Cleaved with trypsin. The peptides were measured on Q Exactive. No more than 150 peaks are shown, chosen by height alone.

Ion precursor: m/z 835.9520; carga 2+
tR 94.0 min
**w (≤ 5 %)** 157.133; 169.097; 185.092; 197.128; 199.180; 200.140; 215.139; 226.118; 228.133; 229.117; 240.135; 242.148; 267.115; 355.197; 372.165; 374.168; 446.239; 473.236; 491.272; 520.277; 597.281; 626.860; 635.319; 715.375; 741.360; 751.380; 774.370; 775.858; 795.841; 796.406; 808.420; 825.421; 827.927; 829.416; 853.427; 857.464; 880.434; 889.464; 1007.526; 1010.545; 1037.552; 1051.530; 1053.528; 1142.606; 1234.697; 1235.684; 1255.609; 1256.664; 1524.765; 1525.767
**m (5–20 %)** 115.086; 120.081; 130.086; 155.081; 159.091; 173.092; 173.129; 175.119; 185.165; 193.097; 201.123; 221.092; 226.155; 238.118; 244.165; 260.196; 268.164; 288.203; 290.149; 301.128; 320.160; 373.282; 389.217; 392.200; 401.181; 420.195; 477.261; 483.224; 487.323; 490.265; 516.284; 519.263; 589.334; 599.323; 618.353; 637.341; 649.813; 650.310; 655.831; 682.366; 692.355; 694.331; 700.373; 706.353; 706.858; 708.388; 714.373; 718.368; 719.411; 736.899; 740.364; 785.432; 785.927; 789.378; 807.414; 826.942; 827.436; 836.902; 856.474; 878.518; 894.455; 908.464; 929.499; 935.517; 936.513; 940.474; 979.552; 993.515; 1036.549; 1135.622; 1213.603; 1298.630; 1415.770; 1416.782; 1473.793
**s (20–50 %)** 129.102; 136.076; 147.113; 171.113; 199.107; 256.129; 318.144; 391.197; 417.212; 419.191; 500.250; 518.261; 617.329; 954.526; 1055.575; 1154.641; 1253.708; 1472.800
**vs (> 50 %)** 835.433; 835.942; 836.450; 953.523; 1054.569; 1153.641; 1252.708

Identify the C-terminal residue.
Lysine, K.

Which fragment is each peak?
147.113: y1 +K; 260.196: y2 +L; 373.282: y3 +L; 487.323: y4 +N; 719.411: y6 +TM; 856.474: y7 +H; 953.523: y8 +P; 477.261: y8^2; 1054.569: y9 +T; 1153.641: y10 +V; 1252.708: y11 +V; 626.860: y11^2; 1415.770: y12 +Y; 708.388: y12^2; 1472.800: y13 +G; 736.899: y13^2; 785.432: y14^2 +P; 199.107: b2 +TP; 256.129: b3 +G; 419.191: b4 +Y; 518.261: b5 +V; 617.329: b6 +V; 1053.528: b10; 1298.630: b12 +MN; 649.813: b12^2; 706.353: b13^2 +L; 129.102: y1-H2O; 130.086: y1-NH3; 935.517: y8-H2O; 1036.549: y9-H2O; 1135.622: y10-H2O; 1234.697: y11-H2O; 1235.684: y11-NH3; 238.118: b3-H2O; 401.181: b4-H2O; 500.250: b5-H2O; 599.323: b6-H2O; 700.373: b7-H2O; 171.113: a2; 228.133: a3; 391.197: a4; 490.265: a5; 589.334: a6; 826.942: precursor-H2O^2; 155.081: int. PG; 173.129: int. VT-CO; 193.097: int. GY-CO; 201.123: int. VT; 221.092: int. GY; 318.144: int. PGY; 320.160: int. GYV; 417.212: int. PGYV; 516.284: int. PGYVV; 694.331: int. PHTMNL; 136.076: immonium Y; 392.200: a4 13C; 420.195: b4 13C; 491.272: a5 13C; 519.263: b5 13C; 650.310: b12^2 13C; 706.858: b13^2 13C; 936.513: y8-H2O 13C; 954.526: y8 13C; 1037.552: y9-H2O 13C; 1055.575: y9 13C; 1154.641: y10 13C; 1253.708: y11 13C; 1416.782: y12 13C; 1473.793: y13 13C

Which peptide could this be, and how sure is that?
TPGYVVTPHTMNLLK (99%)

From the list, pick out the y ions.
y1, y2, y3, y4, y6, y7, y8, y9, y10, y11, y12, y13 and y14.

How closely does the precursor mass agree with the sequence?
+2.0 ppm, based on a calculated m/z of 835.9504.

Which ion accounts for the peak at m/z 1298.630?
Assignment for m/z 1298.630: b12, i.e. the first 12 residues (TPGYVVTPHTMN), charge 1+.

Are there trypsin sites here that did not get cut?
No site was missed.